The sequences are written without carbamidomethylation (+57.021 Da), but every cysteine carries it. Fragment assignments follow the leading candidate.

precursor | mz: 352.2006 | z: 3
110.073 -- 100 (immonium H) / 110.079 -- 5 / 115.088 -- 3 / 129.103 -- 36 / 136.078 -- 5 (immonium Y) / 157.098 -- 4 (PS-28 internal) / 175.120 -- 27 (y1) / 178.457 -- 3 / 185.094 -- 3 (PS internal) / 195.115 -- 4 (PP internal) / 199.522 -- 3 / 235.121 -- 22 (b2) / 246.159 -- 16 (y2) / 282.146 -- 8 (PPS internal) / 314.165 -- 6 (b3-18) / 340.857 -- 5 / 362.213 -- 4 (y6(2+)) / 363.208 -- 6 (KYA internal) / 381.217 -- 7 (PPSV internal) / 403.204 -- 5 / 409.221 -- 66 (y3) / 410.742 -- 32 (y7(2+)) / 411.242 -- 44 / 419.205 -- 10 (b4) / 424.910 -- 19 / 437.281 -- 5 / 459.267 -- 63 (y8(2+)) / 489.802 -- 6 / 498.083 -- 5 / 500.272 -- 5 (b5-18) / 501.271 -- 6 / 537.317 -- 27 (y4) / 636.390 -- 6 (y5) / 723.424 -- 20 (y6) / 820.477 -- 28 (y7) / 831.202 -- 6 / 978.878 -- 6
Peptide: HPPSVKYAR
Probability correct: 0.99
Next best: none
Mods: none
Theoretical neutral mass: 1053.5720 Da
Bonds covered: 8 of 8
Protein: Protein-lysine N-methyltransferase EEF2KMT (EEF2KMT, Q96G04)
Residues: 63-71
Neutral mass: 1053.580 Da
Stretches of unproven order: none

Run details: Biological source: Homo sapiens. Cleaved with trypsin. MS2 fragmentation method: HCD.